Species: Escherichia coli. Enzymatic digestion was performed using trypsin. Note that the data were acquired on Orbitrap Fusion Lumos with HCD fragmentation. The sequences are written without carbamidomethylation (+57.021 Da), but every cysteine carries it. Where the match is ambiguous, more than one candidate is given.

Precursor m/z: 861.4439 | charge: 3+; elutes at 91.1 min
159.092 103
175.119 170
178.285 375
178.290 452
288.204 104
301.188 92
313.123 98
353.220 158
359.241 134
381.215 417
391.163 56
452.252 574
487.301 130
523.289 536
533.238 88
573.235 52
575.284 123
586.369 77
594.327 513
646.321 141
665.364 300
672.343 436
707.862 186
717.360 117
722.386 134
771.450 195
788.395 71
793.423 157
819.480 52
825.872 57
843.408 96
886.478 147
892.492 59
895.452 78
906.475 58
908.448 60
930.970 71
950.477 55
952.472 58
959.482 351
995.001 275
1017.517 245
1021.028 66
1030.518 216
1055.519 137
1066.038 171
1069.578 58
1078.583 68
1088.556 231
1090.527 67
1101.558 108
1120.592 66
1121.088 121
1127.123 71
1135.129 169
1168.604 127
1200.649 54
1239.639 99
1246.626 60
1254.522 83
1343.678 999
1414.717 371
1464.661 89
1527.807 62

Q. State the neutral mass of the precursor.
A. A neutral mass of 2581.310 Da follows from (m/z − 1.00728) × 3.

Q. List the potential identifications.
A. [Gln->pyro-Glu]-QAVVAAAAGADFIAPSAAMDGQVQAIR [99%]

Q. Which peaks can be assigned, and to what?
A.
- 1343.68: y13
- 452.25: b5
- 523.29: b6
- 594.33: b7
- 672.34: y13++
- 381.22: b4
- 1414.72: y14
- 959.48: y19++
- 665.36: b8
- 995.00: y20++
- 1017.52: y9
- 1088.56: y10
- 1030.52: y21++
- 771.45: y7
- 707.86: y14++
- 1066.04: y22++
- 175.12: y1
- 353.22: a4
- 793.42: b10
- 886.48: y8
- 1055.52: b12
- 359.24: y3
- 722.39: b9
- 487.30: y4
- 1168.60: b13
- 1101.56: y23++
- 288.20: y2
- 1239.64: b14
- 895.45: y17++
- 586.37: y5
- 930.97: y18++
- 1527.81: y15
- 1246.63: y12
- 908.45: b11
- 391.16: internal GADF
- 950.48: y19-H2O++
- 573.24: internal PSAAMD

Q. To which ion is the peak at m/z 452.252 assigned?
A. The peak at m/z 452.252 is the ion b5, which here means the first 5 residues (QAVVA), charge 1+.